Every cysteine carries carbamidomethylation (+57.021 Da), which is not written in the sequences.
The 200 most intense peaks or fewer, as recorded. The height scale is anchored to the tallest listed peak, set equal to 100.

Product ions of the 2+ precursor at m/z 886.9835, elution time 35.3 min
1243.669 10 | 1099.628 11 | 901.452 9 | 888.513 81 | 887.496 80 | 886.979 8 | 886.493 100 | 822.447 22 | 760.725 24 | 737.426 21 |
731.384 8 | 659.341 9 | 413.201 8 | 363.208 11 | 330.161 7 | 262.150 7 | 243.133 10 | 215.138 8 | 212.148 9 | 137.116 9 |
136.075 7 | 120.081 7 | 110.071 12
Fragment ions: 212.15 (y2 +GK[Label:13C(6)15N(2)]); 737.43 (y7); 1099.63 (y10 +PEK[Label:13C(6)15N(2)]); 1243.67 (y12 +GS); 243.13 (b2 +LE); 330.16 (b3 +S); 137.12 (y1-H2O); 413.20 (b4-H2O); 215.14 (a2); 886.98 (prec^2+); 363.21 (internal PEK[Label:13C(6)15N(2)])
Candidate sequences:
#1 LESTVGSPEK[Label:13C(6)15N(2)]PLSDLGK[Label:13C(6)15N(2)] (90%)
Modified residues: a heavy SILAC label on K10 and a heavy SILAC label on K17
Monoisotopic mass: 1771.9538 Da
Error: -0.8 ppm
Matched intensity: 23%
Taxon: Homo sapiens
Measured neutral mass: 1771.952 Da
Residues whose order the peaks leave open: L1-E2, T4-V5, G6-S7, P8-K10, P11-L15, G16-K17

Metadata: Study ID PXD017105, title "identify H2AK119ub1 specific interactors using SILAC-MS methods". Source organism: Homo sapiens. Conditions of this sample: strain: HEK293T; material: nuclear extract pull-down; extract: mononucleosome pull-down, in-gel digest; bait: H2AK119ub1 mononucleosome and unmodified H2A mononucleosome mixed. Enzyme: trypsin. Run on Q Exactive, fragmented with HCD.